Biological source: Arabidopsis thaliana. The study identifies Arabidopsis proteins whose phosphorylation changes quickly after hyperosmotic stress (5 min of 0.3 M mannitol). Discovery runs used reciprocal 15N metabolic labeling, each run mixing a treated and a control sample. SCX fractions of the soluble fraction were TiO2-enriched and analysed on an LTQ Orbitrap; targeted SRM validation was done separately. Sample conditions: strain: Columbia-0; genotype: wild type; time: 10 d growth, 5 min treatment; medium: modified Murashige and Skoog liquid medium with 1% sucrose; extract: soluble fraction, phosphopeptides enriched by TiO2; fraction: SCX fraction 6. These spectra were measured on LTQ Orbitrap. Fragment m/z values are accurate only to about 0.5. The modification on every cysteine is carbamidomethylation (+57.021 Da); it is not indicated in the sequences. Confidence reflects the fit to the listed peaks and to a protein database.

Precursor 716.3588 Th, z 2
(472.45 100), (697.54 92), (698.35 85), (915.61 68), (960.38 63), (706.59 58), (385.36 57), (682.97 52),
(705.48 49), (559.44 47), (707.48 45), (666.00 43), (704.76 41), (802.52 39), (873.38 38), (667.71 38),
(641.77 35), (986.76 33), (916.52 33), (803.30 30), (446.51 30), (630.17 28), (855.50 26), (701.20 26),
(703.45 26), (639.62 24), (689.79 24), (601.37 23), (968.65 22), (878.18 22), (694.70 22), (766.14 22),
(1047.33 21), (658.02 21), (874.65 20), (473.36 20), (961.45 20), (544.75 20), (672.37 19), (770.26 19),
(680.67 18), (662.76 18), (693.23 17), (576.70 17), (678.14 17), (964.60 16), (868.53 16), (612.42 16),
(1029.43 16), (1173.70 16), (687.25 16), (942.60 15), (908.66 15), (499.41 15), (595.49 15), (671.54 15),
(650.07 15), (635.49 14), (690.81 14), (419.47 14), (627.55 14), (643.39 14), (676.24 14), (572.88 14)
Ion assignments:
385.36: y3 +PLR
472.45: y4 +S
559.44: y5 +S
802.52: y7 +DQ
915.61: y8 +L
986.76: y9 +A
446.51: b5
873.38: b9
960.38: b10 +S
968.65: y9-18
499.41: b6-18
612.42: b7-18
855.50: b9-18
942.60: b10-18
473.36: y4 isotope
916.52: y8 isotope
961.45: b10 isotope
Peptide matches:
1. N(+0.98)SATAALDQSSPLR (secure, 99%)
PTMs: deamidation on N1
Monoisotopic mass: 1430.7001 Da
Mass error: +2.0 ppm
Explained intensity: 34%
Protein: Peroxidase 57 (PER57, Q43729)
Residues: 226-239
Species: Arabidopsis thaliana
Observed mass: 1430.703 Da